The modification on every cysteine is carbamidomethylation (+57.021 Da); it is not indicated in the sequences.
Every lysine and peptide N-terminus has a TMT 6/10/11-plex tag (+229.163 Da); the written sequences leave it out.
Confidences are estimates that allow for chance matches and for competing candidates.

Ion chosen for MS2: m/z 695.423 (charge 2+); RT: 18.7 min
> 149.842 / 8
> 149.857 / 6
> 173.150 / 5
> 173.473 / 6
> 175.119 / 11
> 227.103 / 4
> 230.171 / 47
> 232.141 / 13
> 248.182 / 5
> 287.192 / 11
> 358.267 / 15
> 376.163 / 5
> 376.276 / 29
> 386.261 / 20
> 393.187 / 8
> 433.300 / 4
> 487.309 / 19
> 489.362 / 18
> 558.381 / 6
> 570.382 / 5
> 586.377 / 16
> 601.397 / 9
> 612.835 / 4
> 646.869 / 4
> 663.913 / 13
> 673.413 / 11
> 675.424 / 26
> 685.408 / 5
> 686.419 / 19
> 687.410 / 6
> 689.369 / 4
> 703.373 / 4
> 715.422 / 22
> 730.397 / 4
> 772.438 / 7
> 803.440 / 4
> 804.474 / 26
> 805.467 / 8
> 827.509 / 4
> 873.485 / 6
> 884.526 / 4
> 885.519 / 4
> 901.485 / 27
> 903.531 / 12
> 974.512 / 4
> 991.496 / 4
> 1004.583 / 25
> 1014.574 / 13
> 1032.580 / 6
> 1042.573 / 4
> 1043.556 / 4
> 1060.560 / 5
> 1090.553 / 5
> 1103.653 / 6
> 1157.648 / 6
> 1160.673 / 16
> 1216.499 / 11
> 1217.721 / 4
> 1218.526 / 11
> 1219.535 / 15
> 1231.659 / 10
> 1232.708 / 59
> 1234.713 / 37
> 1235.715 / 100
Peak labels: 376.276 y1; 489.362 y2; 675.424 y4; 804.474 y5; 903.531 y6; 1004.583 y7; 1103.653 y8; 287.192 b1; 386.261 b2; 487.309 b3; 586.377 b4; 715.422 b5; 772.438 b6; 901.485 b7; 1014.574 b8; 885.519 y6-H2O; 358.267 a2; 558.381 a4; 873.485 a7; 686.419 parent-H2O 2+; 230.171 intact tag
Best match: GVTVEGELK (0.99)
Monoisotopic mass: 1388.8281 Da; Cleavages seen: 8 of 8; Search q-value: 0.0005; Precursor neutral mass: 1388.831 Da; Residues whose order the peaks leave open: none

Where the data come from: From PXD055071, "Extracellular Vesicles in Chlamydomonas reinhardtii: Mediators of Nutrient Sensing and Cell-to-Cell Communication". organism=Chlamydomonas reinhardtii. Digestion enzyme: trypsin. Fragmentation: HCD; instrument: Orbitrap Fusion.